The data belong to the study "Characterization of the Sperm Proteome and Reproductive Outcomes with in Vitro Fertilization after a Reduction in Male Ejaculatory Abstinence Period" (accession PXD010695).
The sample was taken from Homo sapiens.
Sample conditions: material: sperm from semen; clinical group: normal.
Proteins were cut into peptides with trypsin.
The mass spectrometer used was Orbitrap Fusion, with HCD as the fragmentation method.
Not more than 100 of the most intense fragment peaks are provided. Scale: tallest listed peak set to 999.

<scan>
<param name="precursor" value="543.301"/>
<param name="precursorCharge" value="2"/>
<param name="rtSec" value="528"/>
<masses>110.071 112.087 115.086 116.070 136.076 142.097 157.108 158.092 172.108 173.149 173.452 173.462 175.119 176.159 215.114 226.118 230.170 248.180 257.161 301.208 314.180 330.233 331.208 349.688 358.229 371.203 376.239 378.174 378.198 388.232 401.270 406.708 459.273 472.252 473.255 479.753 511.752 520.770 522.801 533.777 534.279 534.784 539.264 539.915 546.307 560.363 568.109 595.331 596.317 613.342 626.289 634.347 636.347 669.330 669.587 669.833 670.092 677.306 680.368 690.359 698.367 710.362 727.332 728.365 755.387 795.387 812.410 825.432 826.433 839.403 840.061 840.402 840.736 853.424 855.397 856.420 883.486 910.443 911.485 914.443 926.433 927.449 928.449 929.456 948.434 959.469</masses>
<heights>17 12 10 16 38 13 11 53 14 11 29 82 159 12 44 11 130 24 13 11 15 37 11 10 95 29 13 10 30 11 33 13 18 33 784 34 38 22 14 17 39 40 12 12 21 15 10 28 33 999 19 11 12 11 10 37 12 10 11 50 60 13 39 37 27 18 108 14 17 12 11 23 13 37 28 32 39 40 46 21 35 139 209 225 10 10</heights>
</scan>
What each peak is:
112.087 immonium R-NH3
157.108 y1-H2O
158.092 y1-NH3
175.119 y1
226.118 internal-PQ
230.170 cleaved tag
257.161 y2-NH3
314.180 y3-NH3
330.233 a1
331.208 y3
358.229 b1
371.203 y4-NH3
388.232 y4
473.255 b2
534.784 p-NH3^2
596.317 y6-NH3
613.342 y6
698.367 b4
728.365 y7
755.387 b5
795.387 b6-NH3
812.410 b6
883.486 a7
911.485 b7
Ranked matches: {"(+229.16)-QN(+0.98)PQGGVR": "99%"}
Formula: C42[13C]4H77N14[15N]O15
Matched intensity: 60%
Cleavages seen: 6 of 7
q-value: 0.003
Protein's organism: Homo sapiens